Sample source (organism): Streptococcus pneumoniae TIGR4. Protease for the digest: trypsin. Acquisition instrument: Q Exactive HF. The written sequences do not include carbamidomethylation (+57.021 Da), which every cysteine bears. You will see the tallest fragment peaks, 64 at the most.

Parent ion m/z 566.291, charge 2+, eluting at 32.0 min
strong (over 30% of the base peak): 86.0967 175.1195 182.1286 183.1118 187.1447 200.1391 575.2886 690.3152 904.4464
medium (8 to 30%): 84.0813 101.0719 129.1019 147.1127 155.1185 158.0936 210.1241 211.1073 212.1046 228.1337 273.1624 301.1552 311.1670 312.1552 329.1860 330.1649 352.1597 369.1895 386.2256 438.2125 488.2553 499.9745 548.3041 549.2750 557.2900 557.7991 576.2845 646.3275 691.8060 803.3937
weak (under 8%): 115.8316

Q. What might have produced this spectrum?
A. QVTLDSANQR [near certain]

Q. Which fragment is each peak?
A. imm L/I (86.0967), a1 (101.0719), y1-NH3 (158.0936), y1 (175.1195), a2 (200.1391), b2-H2O (210.1241), b2-NH3 (211.1073), b2 (228.1337), b3-H2O (311.1670), b3-NH3 (312.1552), b3 (329.1860), int TLD (330.1649), y4 (488.2553), b5 (557.2900), y5 (575.2886), y6 (690.3152), y7 (803.3937), y8 (904.4464)

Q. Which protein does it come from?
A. DUF3642 domain-containing protein (SP_0198, A0A0H2UNA1), residues 109 to 118.